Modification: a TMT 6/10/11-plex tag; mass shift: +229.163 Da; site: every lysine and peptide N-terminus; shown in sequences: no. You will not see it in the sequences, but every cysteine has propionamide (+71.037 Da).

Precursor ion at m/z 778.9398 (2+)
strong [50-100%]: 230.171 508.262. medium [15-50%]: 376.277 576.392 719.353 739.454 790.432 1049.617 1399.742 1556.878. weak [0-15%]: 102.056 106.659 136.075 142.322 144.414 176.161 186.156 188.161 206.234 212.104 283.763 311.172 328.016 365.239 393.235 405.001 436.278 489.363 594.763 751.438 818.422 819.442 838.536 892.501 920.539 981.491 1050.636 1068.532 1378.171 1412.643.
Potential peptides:
* YDPNVYSIK [0.99]
Molecular formula: C67[13C]8H115N13[15N]2O20
Calculated monoisotopic mass: 1555.8652 Da
Mass error: -0.1 ppm
Explained intensity: 79%
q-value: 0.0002
Measured neutral mass: 1555.865 Da
Stretches of unproven order: P3-N4
Assigned peaks: 376.277: y_1 | 489.363: y_2 | 576.392: y_3 | 739.454: y_4 | 838.536: y_5 | 1049.617: y_7 | 393.235: b_1 | 508.262: b_2 | 719.353: b_4 | 818.422: b_5 | 981.491: b_6 | 1068.532: b_7 | 365.239: a_1 | 790.432: a_5 | 1556.878: p | 212.104: internal-PN | 311.172: internal-PNV | 136.075: Y immonium | 230.171: cleaved tag

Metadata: Biological source: Mus musculus. Sample conditions: material: brain myelin; mixed conditions: wild type and FA2H knockout at 6, 13 and 17 months. The protease used was trypsin. Spectrometer: LTQ Orbitrap Velos. Fragment m/z values are singly charged equivalents where a charge could be assigned, and as recorded otherwise.